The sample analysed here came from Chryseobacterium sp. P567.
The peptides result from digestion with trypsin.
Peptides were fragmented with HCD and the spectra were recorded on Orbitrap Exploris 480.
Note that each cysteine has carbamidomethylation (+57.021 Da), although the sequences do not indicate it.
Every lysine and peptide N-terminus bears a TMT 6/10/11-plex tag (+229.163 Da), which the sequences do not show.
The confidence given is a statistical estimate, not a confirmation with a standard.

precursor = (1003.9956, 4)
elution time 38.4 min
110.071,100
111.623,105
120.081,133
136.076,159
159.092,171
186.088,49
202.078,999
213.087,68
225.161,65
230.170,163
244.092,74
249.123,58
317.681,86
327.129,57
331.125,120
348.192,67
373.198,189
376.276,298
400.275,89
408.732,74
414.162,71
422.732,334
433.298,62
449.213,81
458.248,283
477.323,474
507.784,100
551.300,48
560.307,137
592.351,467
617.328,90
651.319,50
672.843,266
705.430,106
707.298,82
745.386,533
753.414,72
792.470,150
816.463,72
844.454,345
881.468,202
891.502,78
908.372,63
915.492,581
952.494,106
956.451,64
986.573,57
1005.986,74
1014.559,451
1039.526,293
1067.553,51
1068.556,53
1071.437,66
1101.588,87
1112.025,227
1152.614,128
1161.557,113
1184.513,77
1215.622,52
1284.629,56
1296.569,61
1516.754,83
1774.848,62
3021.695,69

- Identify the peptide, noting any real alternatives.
  GICGQVAVSNETFVVPDVHEESNYLSCSIDTK 99%

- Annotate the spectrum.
  915.492 is b7, 745.386 is b5, 477.323 is y2, 592.351 is y3, 1014.559 is b8, 844.454 is b6, 376.276 is y1, 1039.526 is y7, 1112.025 is y17²⁺, 230.170 is whole tag, 136.076 is immonium Y, 792.470 is y5, 560.307 is b3, 120.081 is immonium F, 1152.614 is y8, 331.125 is int. SNE, 1161.557 is y18²⁺, 952.494 is y6, 705.430 is y4, 110.071 is immonium H, 617.328 is b4, 400.275 is b2, 1101.588 is b9, 1516.754 is y11, 707.298 is int. PDVHEE, 449.213 is int. PDVH, 1005.986 is y15²⁺, 244.092 is int. NE, 816.463 is a6, 213.087 is int. PD, 348.192 is int. TFV, 956.451 is y14²⁺, 1774.848 is y13, 249.123 is int. TF, 1284.629 is y20²⁺, 186.088 is int. GQ